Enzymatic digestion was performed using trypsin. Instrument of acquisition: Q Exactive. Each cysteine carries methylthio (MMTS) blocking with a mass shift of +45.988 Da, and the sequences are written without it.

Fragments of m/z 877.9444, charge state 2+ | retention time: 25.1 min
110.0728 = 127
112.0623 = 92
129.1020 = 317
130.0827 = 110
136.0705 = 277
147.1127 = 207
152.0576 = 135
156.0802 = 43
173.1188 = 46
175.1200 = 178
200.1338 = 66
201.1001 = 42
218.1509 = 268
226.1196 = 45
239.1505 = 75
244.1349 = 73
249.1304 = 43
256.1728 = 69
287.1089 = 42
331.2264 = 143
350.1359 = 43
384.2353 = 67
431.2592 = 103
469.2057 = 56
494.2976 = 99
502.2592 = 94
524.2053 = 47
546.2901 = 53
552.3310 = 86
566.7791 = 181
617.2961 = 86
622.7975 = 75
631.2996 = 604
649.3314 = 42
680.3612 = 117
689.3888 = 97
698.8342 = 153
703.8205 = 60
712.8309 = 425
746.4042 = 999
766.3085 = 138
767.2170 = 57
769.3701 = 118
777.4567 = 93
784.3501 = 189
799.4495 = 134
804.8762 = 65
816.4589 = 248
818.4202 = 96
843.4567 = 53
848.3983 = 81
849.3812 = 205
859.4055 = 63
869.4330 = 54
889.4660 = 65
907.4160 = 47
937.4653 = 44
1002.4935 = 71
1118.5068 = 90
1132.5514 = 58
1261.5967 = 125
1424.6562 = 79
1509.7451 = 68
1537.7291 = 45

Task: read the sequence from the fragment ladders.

The precursor at m/z 877.9444 with charge 2+ has a neutral mass of 1753.874 Da.

y ladder, starting at 19.018 for water plus a proton, read from the C-terminus:
y1 147.1127: +128.0949 = K
y2 218.1509: +71.0382 = A
y4 494.2976: +276.1467 = a gap that fits L/I + Y (order open)
y? 937.4653: +443.1677 = an unread stretch
From the final y ion to the whole peptide (MH+): 817.42 = an unread stretch

b-ion series, N-terminus onward, starting at 1.007 (a proton):
b2 256.1728: +255.1655 = a gap that fits R + V (order open)
b3 384.2353: +128.0625 = Q
b5 552.3310: +168.0957 = a gap that fits A + P (order open)
b6 689.3888: +137.0578 = H
b7 818.4202: +129.0314 = E
b8 889.4660: +71.0458 = A
b10 1132.5514: +243.0854 = a gap that fits D + Q, or E + N, or G + W (order open)
b11 1261.5967: +129.0453 = E
b12 1424.6562: +163.0595 = Y
b13 1537.7291: +113.0729 = L/I
Remainder from the last b ion to MH+ minus water: 199.14 = a gap that fits A + K (order open)

What the steps support is {255.1655}Q{168.0957}HEA{243.0854}EYLAK; they leave the rest open. I and L are not distinguished.

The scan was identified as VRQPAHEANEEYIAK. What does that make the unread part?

255.1655: VR, 255.170 by calculation
168.0957: PA, 168.090 by calculation
243.0854: NE, 243.086 by calculation
The whole peptide comes to 1753.875 Da, against 1753.874 measured.

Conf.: very high
Peaks accounted for: {"110.0728": "imm H", "129.1020": "y1-H2O", "147.1127": "y1", "218.1509": "y2", "226.1196": "int QP", "239.1505": "b2-NH3", "256.1728": "b2", "384.2353": "b3", "494.2976": "y4", "502.2592": "b9++", "552.3310": "b5", "566.7791": "b10++", "622.7975": "b11-NH3++", "631.2996": "b11++", "689.3888": "b6", "703.8205": "b12-H2O++", "712.8309": "b12++", "769.3701": "b13++", "818.4202": "b7", "869.4330": "prec-NH3++", "889.4660": "b8", "937.4653": "y8", "1132.5514": "b10", "1261.5967": "b11", "1424.6562": "b12", "1509.7451": "a13", "1537.7291": "b13"}